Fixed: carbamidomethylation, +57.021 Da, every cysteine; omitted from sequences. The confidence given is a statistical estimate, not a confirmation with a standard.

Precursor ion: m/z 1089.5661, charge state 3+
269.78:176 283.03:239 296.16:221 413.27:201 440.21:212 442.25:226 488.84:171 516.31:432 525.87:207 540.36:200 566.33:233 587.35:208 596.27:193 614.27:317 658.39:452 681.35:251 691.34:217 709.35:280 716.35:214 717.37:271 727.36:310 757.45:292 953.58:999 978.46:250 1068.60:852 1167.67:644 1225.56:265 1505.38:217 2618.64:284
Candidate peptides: {"STDGGLTLPIDNLYFDYTLVDPVVAAGALQK": "low"}
Precursor neutral mass: 3265.676 Da
Peak annotations: y5 516.31 | y6 587.35 | y7 658.39 | y8 757.45 | y10 953.58 | y11 1068.60 | y12 1167.67 | b7-H2O 614.27 | b8-H2O 727.36 | int(PIDN) 440.21

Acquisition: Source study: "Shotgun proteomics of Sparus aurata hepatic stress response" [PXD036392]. This sample is of Sparus aurata origin. The peptides come from proteins digested with trypsin. Instrument = Q Exactive.